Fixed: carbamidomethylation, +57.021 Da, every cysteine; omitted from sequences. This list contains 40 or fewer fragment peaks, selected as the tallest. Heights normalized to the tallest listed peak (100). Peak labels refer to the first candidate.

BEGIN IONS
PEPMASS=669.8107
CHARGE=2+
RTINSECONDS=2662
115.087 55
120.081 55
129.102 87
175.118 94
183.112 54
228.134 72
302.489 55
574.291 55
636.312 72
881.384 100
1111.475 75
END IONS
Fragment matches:
175.118	y(1) +R
636.312	y(5)
881.384	y(7) +NM
1111.475	y(9) +TE
228.134	b(2) +IN
120.081	Imm-F
Proposed peptides: {"INTENMGQFER": "90%"}
Mods: none
Precursor error: +2.6 ppm
Bond coverage: 4 of 10
Stretches of unproven order: I1-N2, T3-E4, N5-M6, G7-E10

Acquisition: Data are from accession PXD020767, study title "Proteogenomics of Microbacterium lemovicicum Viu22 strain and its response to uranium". The sample derives from Microbacterium sp. LEw-1055. Recorded for this sample: strain: Viu22. Digested with trypsin. Spectrometer: Q Exactive HF.